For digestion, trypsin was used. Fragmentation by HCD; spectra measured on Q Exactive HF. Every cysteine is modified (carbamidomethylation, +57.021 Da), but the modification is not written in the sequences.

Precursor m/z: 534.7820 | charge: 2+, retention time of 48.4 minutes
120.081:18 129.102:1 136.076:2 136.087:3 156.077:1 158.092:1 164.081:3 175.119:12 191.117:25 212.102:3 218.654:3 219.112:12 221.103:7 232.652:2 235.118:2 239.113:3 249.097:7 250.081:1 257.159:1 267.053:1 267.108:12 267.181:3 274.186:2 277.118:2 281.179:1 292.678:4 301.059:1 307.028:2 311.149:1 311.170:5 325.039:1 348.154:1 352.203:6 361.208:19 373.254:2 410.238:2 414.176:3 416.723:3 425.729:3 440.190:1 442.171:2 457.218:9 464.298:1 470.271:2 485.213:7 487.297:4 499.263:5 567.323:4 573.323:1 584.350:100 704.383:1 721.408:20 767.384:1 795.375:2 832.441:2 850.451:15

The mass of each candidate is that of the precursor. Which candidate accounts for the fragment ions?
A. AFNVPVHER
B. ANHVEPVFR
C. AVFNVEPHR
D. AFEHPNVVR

Choose D, AFEHPNVVR. Compare the matched b and y ions: 5 for A, 2 for B, 2 for C and 15 for D.

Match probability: 99%
Explained peaks: y1 +R = 175.12; y2 +V = 274.19; y3 +V = 373.25; y4 +N = 487.30; y5 +P = 584.35; y5^2 = 292.68; y6 +H = 721.41; y6^2 = 361.21; y7 +E = 850.45; y7^2 = 425.73; y8^2 +F = 499.26; b2 +AF = 219.11; b3 +E = 348.15; b4 +H = 485.21; b7 +PNV = 795.38; y1-NH3 = 158.09; y2-NH3 = 257.16; y4-NH3 = 470.27; y5-NH3 = 567.32; y6-NH3 = 704.38; y7-H2O = 832.44; y7-H2O^2 = 416.72; a2 = 191.12; a4 = 457.22; a7 = 767.38; PN internal = 212.10; HP internal = 235.12; EH-CO internal = 239.11; EH-H2O internal = 249.10; EH internal = 267.11; FE internal = 277.12; PNV internal = 311.17; PNVV internal = 410.24; FEH internal = 414.18; immonium F = 120.08